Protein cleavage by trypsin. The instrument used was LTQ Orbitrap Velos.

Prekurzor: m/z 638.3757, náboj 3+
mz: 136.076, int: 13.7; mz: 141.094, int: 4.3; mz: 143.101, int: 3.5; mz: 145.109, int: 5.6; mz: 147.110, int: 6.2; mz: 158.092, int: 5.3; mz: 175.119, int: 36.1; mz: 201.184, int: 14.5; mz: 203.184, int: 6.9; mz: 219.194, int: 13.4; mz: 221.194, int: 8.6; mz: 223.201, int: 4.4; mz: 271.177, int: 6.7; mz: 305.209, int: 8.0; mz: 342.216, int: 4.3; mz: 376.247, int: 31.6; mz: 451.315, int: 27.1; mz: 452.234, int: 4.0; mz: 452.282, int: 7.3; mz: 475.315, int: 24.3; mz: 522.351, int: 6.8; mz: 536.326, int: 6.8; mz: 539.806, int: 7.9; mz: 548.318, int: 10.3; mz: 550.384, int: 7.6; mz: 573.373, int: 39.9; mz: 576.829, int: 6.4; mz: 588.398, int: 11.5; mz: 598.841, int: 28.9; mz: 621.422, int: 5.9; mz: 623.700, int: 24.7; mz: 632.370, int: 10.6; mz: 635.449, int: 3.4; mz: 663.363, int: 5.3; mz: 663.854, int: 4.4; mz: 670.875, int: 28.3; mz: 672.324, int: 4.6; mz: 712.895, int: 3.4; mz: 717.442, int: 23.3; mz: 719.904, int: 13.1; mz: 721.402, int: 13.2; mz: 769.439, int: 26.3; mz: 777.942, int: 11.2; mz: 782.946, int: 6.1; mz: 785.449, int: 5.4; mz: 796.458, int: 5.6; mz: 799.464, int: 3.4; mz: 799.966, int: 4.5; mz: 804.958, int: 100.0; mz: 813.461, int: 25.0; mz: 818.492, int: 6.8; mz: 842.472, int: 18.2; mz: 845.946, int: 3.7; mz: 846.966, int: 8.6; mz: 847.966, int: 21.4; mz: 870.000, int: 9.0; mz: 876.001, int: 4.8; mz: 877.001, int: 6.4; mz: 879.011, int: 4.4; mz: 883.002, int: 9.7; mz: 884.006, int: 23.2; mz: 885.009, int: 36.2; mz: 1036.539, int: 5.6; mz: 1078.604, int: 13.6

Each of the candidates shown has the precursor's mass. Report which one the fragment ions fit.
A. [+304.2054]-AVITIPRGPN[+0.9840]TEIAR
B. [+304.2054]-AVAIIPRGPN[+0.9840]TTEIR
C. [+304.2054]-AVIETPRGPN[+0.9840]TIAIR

Choice C ([+304.2054]-AVIETPRGPN[+0.9840]TIAIR).

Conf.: near certain
What each peak is: {"y1-NH3": 158.092, "y1": 175.119, "y2-NH3": 271.177, "y3-NH3": 342.216, "b1": 376.247, "b2": 475.315, "b7++": 536.326, "y10-NH3++": 539.806, "y10++": 548.318, "y5": 573.373, "b3": 588.398, "y11++": 598.841, "parent-H2O+++": 632.370, "y12++": 663.363, "b10++": 670.875, "b11-NH3++": 712.895, "b4": 717.442, "y13++": 719.904, "b11++": 721.402, "y14++": 769.439, "b12++": 777.942, "y7": 785.449, "b13-NH3++": 804.958, "b13++": 813.461, "b5": 818.492, "y8": 842.472, "b14++": 870.000, "y10-NH3": 1078.604}